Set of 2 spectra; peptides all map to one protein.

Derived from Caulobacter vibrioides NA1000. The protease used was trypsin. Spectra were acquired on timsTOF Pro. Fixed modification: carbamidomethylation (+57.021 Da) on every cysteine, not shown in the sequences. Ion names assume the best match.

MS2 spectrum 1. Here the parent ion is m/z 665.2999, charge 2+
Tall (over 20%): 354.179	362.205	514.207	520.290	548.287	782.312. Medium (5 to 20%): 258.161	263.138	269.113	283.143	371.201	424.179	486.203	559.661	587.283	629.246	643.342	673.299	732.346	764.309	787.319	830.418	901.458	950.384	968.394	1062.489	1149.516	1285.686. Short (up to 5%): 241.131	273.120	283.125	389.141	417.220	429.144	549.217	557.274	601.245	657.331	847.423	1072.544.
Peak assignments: y2 +SY at 269.113 | y3 +C at 429.144 | y7 at 782.312 | y8 +W at 968.394 | b2 +YV at 263.138 | b3 +V at 362.205 | b4 +W at 548.287 | b7 +PGQ at 830.418 | b8 +A at 901.458 | y7-H2O at 764.309 | y8-H2O at 950.384 | a4 at 520.290 | internal PGQA at 354.179 | internal PGQAC at 514.207
Suggested sequence: YVVWPGQACSY
Estimated confidence: 99%

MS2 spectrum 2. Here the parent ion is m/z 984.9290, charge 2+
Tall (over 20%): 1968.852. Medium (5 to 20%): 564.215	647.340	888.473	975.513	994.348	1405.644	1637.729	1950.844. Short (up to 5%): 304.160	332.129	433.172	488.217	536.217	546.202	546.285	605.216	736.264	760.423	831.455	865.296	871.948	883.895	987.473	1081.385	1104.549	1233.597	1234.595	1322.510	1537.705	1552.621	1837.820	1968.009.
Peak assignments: y2 +ER at 304.160 | y4 +EI at 546.285 | y5 +T at 647.340 | y6 +I at 760.423 | y7 +A at 831.455 | y8 +G at 888.473 | y9 +S at 975.513 | y10 +E at 1104.549 | y11 +E at 1233.597 | y13 +GD at 1405.644 | y15 +TM at 1637.729 | y16^2+ +E at 883.895 | y17 +A at 1837.820 | b3 +MAE at 332.129 | b4 +T at 433.172 | b5 +M at 564.215 | b7 +GD at 736.264 | b8 +E at 865.296 | b9 +E at 994.348 | b10 +S at 1081.385 | b13 +GAI at 1322.510 | b15 +TE at 1552.621 | b5-H2O at 546.202 | a5 at 536.217 | prec at 1968.852 | y11 iso1 at 1234.595
Suggested sequence: MAETMGDEESGAITEIER
Estimated confidence: 99%

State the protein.
Conserved hypothetical cytosolic protein (CCNA_01139, A0A0H3C6K4).

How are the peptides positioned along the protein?
MAETMGDEESGAITEIER (522-539), YVVWPGQACSY (540-550).

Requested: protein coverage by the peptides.
29 of its 607 residues (5%).